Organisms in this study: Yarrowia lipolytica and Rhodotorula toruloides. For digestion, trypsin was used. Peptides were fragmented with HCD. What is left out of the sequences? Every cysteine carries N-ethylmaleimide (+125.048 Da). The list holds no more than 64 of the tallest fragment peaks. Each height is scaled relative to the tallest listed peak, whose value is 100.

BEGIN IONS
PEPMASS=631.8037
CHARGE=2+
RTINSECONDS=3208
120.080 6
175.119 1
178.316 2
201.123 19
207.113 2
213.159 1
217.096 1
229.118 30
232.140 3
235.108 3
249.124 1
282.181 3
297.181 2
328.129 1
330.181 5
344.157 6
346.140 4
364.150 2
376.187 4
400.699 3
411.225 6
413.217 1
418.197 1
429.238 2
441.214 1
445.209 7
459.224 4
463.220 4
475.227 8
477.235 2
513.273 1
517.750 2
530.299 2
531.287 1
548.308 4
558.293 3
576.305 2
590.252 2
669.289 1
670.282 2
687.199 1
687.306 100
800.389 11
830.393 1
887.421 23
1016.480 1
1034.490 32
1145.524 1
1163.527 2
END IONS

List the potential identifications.
VEFSLPDNEGR, probability 99%

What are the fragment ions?
687.306 (y6+), 1034.490 (y9+), 229.118 (b2+), 887.421 (y8+), 201.123 (a2+), 800.389 (y7+), 475.227 (y4+), 445.209 (b4-H2O+), 120.080 (immonium F), 344.157 (y6++), 376.187 (b3+), 463.220 (b4+), 548.308 (a5+), 346.140 (int(EFS-H2O)), 400.699 (y7++), 235.108 (int(FS)), 558.293 (b5-H2O+), 232.140 (y2+), 517.750 (y9++), 670.282 (y6-NH3+), 207.113 (int(FS-CO)), 590.252 (y5+), 1163.527 (y10+), 576.305 (b5+), 364.150 (int(EFS)), 477.235 (int(EFSL)), 217.096 (int(FS-H2O)), 175.119 (y1+), 1016.480 (y9-H2O+), 1145.524 (y10-H2O+), 669.289 (y6-H2O+)

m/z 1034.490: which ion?
Ion y9+ is the peak at m/z 1034.490: the last 9 residues (FSLPDNEGR), charge 1+.

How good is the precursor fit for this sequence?
Referenced to the computed m/z of 631.8042, the error is -0.8 ppm.

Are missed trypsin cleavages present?
Zero.

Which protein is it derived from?
26S proteasome regulatory subunit 7 homolog (Rt10032_c08g3519, A0A511KGM9, Rhodotorula toruloides), residues 357 to 367 (other genes whose proteins hold it: 2).